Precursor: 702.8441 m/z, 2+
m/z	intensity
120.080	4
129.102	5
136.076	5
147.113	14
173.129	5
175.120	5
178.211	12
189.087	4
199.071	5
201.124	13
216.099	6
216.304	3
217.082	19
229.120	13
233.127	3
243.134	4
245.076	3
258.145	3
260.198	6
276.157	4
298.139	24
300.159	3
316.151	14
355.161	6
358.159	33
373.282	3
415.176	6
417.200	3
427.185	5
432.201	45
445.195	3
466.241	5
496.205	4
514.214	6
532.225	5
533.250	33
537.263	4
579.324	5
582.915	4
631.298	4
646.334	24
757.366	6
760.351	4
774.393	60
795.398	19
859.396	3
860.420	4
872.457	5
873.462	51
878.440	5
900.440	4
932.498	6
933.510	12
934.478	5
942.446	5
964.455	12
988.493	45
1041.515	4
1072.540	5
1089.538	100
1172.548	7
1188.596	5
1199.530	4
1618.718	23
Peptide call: N[Deamidated]TVTDVQLTPC[Carbamidomethyl]R
Confidence: 0.98
Mods: deamidation on N1 and carbamidomethylation on C11 | Formula: C57H97N17O22S | Theoretical neutral mass: 1403.6715 Da | Precursor mass error: +1.5 ppm | Bond coverage: 9 of 11 | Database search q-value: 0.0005 | Protein: Mitochondrial-processing peptidase subunit beta (LOC113496365, A0A7E5VSV6) | Species: Trichoplusia ni | Stretches of unproven order: N1-T2, P10-C11
Fragment ions:
m/z 173.13: internal TV-28
m/z 175.12: y1
m/z 189.09: a2
m/z 199.07: b2-18
m/z 201.12: internal TV
m/z 217.08: b2
m/z 298.14: b3-18
m/z 316.15: b3
m/z 415.18: y3-17
m/z 417.20: b4
m/z 432.20: y3
m/z 514.21: b5-18
m/z 532.23: b5
m/z 533.25: y4
m/z 631.30: b6
m/z 646.33: y5
m/z 757.37: y6-17
m/z 774.39: y6
m/z 873.46: y7
m/z 988.49: y8
m/z 1089.54: y9
m/z 1188.60: y10

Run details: Species listed for the study: Spodoptera frugiperda and Trichoplusia ni. Conditions of this sample: strain: High Five; material: cells; extract: tryptic peptides, high pH reversed-phase prefractionated; method: MaxQuant Andromeda peak list, HCD FTMS. Digestion of the proteins employed trypsin. Fragments with a clear isotope pattern were recalculated as singly charged ions.